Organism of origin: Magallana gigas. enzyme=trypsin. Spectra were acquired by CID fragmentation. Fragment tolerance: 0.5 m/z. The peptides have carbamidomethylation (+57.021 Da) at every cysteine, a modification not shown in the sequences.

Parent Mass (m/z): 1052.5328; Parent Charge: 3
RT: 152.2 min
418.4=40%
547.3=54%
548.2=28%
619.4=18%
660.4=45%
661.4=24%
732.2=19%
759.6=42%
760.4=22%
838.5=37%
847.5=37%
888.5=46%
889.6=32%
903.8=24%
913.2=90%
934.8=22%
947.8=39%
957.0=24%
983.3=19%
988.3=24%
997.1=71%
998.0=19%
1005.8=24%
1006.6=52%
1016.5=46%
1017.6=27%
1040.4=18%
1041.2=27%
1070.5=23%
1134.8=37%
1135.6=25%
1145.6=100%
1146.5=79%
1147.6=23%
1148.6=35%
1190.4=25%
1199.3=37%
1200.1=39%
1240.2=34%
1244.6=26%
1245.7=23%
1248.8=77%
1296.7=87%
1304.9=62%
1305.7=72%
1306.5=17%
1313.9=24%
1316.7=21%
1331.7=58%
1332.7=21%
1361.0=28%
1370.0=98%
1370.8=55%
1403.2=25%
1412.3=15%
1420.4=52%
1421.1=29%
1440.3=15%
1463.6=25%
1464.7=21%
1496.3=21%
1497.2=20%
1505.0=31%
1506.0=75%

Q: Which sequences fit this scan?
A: TDTVLPIHAEAPAFTEMSVEQEVLETGIK
Confidence: almost certain, 99%

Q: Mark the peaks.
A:
y4: 418.4
y5: 547.3
y6: 660.4
y6 iso1: 661.4
b14^2+ or y13^2+: 732.2
y7: 759.6
y7 iso1: 760.4
y8: 888.5
y8 iso1: 889.6
b17^2+: 913.2
b18^2+: 957.0
b19-H2O^2+: 997.1
b19^2+: 1005.8
y9: 1016.5
y9 iso1: 1017.6
y19^2+: 1040.4
b20^2+: 1070.5
b21^2+: 1134.8
y10: 1145.6
y10 iso1: 1146.5
b11: 1148.6
b22^2+: 1199.3
y11: 1244.6
b23^2+: 1248.8
y24^2+: 1313.9
b13: 1316.7
y12: 1331.7
y12 iso1: 1332.7
b25^2+ or y25^2+: 1370.0
b26^2+: 1420.4
b14: 1463.6
b14 iso1: 1464.7
b28-H2O^2+: 1496.3

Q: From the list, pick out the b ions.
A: b11, b13, b14, b17, b18, b19, b20, b21, b22, b23 and b26.

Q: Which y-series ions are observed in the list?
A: y4, y5, y6, y7, y8, y9, y10, y11, y12, y19 and y24.

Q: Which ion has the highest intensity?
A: The ion y10 gives the peak at m/z 1145.6; it corresponds to the last 10 residues (EQEVLETGIK), charge 1+.

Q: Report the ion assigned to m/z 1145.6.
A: At m/z 1145.6 the ion is y10, which denotes the last 10 residues (EQEVLETGIK), charge 1+.